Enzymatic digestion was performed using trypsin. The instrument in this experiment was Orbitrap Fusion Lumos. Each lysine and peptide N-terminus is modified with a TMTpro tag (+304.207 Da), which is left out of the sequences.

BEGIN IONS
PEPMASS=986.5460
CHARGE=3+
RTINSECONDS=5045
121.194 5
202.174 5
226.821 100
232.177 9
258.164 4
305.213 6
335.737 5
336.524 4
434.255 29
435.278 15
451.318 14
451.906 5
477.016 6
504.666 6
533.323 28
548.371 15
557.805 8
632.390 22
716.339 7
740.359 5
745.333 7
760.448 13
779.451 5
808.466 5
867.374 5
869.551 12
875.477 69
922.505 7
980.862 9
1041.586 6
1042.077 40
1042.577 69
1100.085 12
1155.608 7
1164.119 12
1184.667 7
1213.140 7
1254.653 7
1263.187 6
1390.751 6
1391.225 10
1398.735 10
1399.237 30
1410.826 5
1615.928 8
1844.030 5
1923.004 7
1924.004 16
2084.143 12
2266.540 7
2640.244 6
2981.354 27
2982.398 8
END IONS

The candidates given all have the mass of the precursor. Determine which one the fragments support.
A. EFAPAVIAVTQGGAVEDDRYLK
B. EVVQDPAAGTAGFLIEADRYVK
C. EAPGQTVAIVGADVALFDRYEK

B fits best. Matches (b and y ions) = 2 for A, 15 for B and 2 for C.

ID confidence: high
Assigned peaks: 875.477: b5; 1042.577: y17^2+ 13C; 1042.077: y17^2+; 434.255: b1; 533.323: b2; 632.390: b3; 435.278: y4^2+; 451.318: y1; 760.448: b4; 869.551: y4; 980.862: p-NH3^3+; 1184.667: y7; 1254.653: b10-H2O; 922.505: y14^2+; 1213.140: y20^2+; 305.213: intact tag; 1410.826: y9; 1844.030: y14; 779.451: y10^2+